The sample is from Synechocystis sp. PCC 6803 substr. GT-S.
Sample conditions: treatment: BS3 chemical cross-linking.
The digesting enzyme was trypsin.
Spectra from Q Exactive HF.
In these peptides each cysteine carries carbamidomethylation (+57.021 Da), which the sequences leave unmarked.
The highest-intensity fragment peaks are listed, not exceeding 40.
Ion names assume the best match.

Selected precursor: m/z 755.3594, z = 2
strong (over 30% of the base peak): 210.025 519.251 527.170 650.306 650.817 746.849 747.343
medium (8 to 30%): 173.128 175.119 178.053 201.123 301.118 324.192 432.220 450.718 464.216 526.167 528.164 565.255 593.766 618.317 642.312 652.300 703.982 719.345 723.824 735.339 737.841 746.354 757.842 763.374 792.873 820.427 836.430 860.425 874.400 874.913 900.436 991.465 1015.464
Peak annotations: 175.119: y1 | 324.192: b3 | 432.220: y3 | 450.718: y7 2+ | 519.251: y4 | 565.255: y9 2+ | 593.766: y10 2+ | 650.306: y11 2+ | 719.345: a7 | 746.354: parent-H2O 2+ | 746.849: parent-NH3 2+ | 747.343: b7 | 763.374: y6 | 860.425: b8 | 900.436: y7 | 991.465: b9 | 1015.464: y8
Candidate sequences:
#1 [-17.0265]-QVLGNDHLMSQER	99%
PTMs: cyclisation to pyroglutamate on the N-terminus | Chemical formula: C62H100N20O22S | Theoretical neutral mass: 1508.7042 Da | Precursor mass error: +0.0 ppm | Share of listed intensity explained: 55% | Bond coverage: 10 of 12 | From protein: Phycobilisome 32.1 kDa linker polypeptide, phycocyanin-associated, rod 2 (cpcC2, P73204) | Protein positions: 42-54 | Protein's organism: Synechocystis sp. | Observed mass: 1508.704 Da | Stretches of unproven order: Q1-V2, Q11-E12